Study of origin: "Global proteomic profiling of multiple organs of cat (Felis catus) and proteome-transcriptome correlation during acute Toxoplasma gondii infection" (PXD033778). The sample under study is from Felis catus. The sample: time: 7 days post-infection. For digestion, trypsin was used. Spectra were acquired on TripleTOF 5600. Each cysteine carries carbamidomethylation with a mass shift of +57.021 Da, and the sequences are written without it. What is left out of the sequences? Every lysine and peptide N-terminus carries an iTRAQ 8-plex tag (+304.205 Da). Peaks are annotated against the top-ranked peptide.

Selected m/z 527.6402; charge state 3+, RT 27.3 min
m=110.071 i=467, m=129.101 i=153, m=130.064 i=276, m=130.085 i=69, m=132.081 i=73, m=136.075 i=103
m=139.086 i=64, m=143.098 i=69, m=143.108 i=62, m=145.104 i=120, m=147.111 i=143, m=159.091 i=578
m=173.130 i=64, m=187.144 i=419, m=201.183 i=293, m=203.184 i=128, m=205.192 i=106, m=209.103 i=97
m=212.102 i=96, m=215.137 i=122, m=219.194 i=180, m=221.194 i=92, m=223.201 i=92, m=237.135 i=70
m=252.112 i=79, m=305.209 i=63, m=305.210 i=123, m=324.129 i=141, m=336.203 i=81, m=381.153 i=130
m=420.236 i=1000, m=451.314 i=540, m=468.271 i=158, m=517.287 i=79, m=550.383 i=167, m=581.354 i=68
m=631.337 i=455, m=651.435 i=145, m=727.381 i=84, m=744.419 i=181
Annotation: [(451.31, "y1"), (550.38, "y2"), (651.44, "y3"), (581.35, "y7(2+)"), (420.24, "b1"), (517.29, "b2"), (631.34, "b3"), (744.42, "b4"), (727.38, "b4-NH3"), (212.10, "PN internal"), (159.09, "imm(W)"), (305.21, "cleaved tag")]
Candidates, best first: {"DPNLWTVK": "90%"}
Modified residues: only the fixed ones; Theoretical neutral mass: 1579.9184 Da; Explained intensity: 47%; Backbone bonds with an ion: 7 of 7; Protein: Transcription elongation factor SPT5 (SUPT5H, A0ABI7X3F3); Protein positions: 176-183; Organism: Felis catus; Neutral mass: 1579.899 Da; Stretches of unproven order: none